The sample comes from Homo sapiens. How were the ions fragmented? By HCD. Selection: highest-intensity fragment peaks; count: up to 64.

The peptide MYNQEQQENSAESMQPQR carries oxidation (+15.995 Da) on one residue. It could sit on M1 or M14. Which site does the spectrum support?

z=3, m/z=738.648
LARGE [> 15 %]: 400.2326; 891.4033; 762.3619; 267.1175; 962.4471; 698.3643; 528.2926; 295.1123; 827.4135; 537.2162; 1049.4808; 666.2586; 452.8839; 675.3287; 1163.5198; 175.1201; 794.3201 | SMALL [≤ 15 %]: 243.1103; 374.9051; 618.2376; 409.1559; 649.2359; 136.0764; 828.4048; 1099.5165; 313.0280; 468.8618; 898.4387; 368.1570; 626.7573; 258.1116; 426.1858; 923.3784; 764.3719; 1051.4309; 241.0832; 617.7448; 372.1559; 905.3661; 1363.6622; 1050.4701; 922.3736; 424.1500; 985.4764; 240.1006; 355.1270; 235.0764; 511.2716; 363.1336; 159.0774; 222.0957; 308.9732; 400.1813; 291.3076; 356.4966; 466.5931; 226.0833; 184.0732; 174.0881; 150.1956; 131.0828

Localized to M14: MYNQEQQENSAESM[Oxidation]QPQR. Checked against y6 at 762.3619, y7 at 891.4033 and y8 at 962.4471: M14 fits, no fit for M1.

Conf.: 0.99
Identified fragments:
y1	175.12
y3	400.23
y4	528.29
y5	675.33
y6	762.36
y7	891.40
y8	962.45
y9	1049.48
y10	1163.52
b2	295.11
b3	409.16
b4	537.22
b5	666.26
b6	794.32
b7	922.37
b8	1051.43
y6-CH4SO	698.36
y8-CH4SO	898.44
y9-CH4SO	985.48
y10-CH4SO	1099.52
b5-NH3	649.24
a2	267.12
internal SA-CO	131.08
internal SA	159.08
internal SM[Oxidation]	235.08
internal QE-H2O	240.10
internal NQ	243.11
internal QE	258.11
internal SM[Oxidation]Q	363.13
internal NQE	372.16
Y immonium	136.08